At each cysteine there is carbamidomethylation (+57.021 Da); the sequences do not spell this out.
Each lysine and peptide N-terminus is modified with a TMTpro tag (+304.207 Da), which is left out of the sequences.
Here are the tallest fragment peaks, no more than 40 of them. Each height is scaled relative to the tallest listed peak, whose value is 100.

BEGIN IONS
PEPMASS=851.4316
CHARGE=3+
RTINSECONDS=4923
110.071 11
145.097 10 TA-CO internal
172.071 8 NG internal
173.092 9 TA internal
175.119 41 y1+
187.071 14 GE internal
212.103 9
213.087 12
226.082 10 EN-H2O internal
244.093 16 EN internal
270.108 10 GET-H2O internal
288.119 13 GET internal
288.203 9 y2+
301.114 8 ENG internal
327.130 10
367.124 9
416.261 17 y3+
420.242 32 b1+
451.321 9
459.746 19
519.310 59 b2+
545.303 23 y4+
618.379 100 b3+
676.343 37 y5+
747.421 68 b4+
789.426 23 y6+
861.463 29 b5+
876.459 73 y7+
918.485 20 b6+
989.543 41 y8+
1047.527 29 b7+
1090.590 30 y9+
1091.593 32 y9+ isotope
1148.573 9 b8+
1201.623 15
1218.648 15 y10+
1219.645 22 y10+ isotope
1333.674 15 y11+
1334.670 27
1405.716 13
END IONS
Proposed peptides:
- DVVENGETADQTLSLMEQLR: 99%
Elemental formula: C100[13C]7H179N27[15N]2O40S
Monoisotopic mass: 2551.2760 Da
Precursor mass error: -1.2 ppm
Cleavages seen: 19 of 19
From protein: Glutamine--tRNA ligase (QARS1, P47897)
Position in protein: 206-225
Organism: Homo sapiens
Observed mass: 2551.273 Da
Order not shown by the fragments: none

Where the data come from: The sample is from Homo sapiens. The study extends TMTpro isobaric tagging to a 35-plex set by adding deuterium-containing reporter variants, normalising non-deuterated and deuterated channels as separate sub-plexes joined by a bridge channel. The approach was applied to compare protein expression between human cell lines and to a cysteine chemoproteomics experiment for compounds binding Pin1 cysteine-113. Conditions of this sample: material: cells. Protease used: trypsin. The experiment used HCD for fragmentation.